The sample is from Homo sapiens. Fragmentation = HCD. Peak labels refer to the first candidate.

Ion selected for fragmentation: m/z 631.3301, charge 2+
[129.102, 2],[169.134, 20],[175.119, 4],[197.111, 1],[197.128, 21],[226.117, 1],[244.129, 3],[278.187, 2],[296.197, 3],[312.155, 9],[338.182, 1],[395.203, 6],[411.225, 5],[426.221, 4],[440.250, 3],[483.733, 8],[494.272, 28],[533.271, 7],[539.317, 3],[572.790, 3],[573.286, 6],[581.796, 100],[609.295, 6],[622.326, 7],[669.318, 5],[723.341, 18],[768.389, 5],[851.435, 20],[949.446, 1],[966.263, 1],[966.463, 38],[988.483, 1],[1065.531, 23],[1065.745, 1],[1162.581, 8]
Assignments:
175.119: y1
338.182: y2
395.203: y3
494.272: y4
609.295: y5
723.341: y6
851.435: y7
426.221: y7(2+)
966.463: y8
483.733: y8(2+)
1065.531: y9
533.271: y9(2+)
1162.581: y10
581.796: y10(2+)
197.128: b2
296.197: b3
411.225: b4
539.317: b5
768.389: b7
572.790: y10-18(2+)
573.286: y10-17(2+)
278.187: b3-18
169.134: a2
622.326: precursor-18(2+)
244.129: int(DK)
312.155: int(PVD)
440.250: int(PVDK)
669.318: int(PVDKND)
Proposed peptide: VPVDKNDVGYR, confident
Mods: none
Chemical formula: C55H88N16O18
Precursor mass error: -0.5 ppm
Share of listed intensity explained: 98%
Bonds covered: 10 of 10
Source protein: Histone PARylation factor 1 (HPF1, Q9NWY4)
Measured neutral mass: 1260.646 Da
Order not fixed by the main ion series: none